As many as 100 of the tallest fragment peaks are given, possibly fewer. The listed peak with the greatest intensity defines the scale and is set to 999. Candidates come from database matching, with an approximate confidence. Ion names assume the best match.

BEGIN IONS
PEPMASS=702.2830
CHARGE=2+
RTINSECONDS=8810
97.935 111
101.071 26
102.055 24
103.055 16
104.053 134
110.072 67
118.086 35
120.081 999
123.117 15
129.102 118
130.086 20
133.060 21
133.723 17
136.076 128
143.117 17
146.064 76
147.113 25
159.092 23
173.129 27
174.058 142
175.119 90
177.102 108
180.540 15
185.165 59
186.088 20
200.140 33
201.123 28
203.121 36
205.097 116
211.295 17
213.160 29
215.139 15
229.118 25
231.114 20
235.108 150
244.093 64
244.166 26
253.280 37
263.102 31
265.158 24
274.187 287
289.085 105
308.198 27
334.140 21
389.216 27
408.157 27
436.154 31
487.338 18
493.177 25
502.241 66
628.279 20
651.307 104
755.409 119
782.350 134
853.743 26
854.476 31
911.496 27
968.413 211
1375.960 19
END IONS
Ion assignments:
y1	175.119
y2	274.187
y3	389.216
y5	651.307
y6	782.350
y8	968.413
b1	174.058
b2	289.085
b3	436.154
b4	493.177
a1	146.064
a3	408.157
FG-CO internal	177.102
FG internal	205.097
DF-CO internal	235.108
DF internal	263.102
FGE internal	334.140
E immonium	102.055
M immonium	104.053
F immonium	120.081
Call: [Acetyl]-MDFGEMFDDVR
Probability: 0.99
Mods: acetylation on the N-terminus | Elemental formula: C60H86N14O21S2 | Calculated mass: 1402.5533 Da | Precursor error: -1.3 ppm | Matched intensity: 66% | Cleavages seen: 9 of 10 | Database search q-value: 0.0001 | Source protein: Signal peptidase complex catalytic subunit SEC11 (NEMVEDRAFT_v1g166728, A7S5L9) | Protein positions: 1-11 | Neutral mass: 1402.551 Da | Residues whose order the peaks leave open: F7-D8

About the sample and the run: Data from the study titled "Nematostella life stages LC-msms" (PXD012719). The sample originates from Nematostella vectensis. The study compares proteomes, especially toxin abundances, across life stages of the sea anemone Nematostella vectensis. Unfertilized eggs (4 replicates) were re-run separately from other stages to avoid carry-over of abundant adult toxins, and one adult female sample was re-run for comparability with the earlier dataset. The sample was digested using trypsin. Spectra were acquired by HCD fragmentation; the instrument was Q Exactive.